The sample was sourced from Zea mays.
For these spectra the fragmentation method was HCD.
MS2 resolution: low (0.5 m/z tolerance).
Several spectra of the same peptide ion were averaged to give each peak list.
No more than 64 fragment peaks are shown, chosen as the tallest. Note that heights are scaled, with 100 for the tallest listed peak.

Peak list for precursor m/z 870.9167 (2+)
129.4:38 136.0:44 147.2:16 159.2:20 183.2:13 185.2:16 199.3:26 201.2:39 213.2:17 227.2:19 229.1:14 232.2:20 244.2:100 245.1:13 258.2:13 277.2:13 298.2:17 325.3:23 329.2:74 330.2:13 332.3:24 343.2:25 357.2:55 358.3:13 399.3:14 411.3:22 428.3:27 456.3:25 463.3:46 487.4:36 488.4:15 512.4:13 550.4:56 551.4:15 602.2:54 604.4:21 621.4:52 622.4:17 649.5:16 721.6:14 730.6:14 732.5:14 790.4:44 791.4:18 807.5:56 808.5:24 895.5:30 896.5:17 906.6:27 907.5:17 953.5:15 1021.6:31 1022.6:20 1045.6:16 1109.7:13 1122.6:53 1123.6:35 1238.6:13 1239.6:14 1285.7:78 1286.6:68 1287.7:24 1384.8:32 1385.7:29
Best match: GADIVYTDVWASMGQK
Reliability: 0.99
Mods: none; Bond coverage: 12 of 15; Order not fixed by the main ion series: G1-D3, G14-Q15
Peaks accounted for:
immonium Y	136.0
y(1)	147.2
immonium W	159.2
b(3)-NH3	227.2
b(3)	244.2
y(2)-NH3	258.2
a(4)	329.2
y(3)	332.3
b(4)	357.2
b(4) isotope	358.3
a(5)	428.3
b(5)	456.3
y(4)	463.3
y(5)	550.4
y(5) isotope	551.4
y(6)-NH3	604.4
y(6)	621.4
y(6) isotope	622.4
y(7)-NH3	790.4
y(7)-NH3 isotope	791.4
y(7)	807.5
y(7) isotope	808.5
y(8)	906.6
y(8) isotope	907.5
y(9)	1021.6
y(9) isotope	1022.6
y(10)	1122.6
y(10) isotope	1123.6
y(11)	1285.7
y(11) isotope	1286.6
y(12)	1384.8
y(12) isotope	1385.7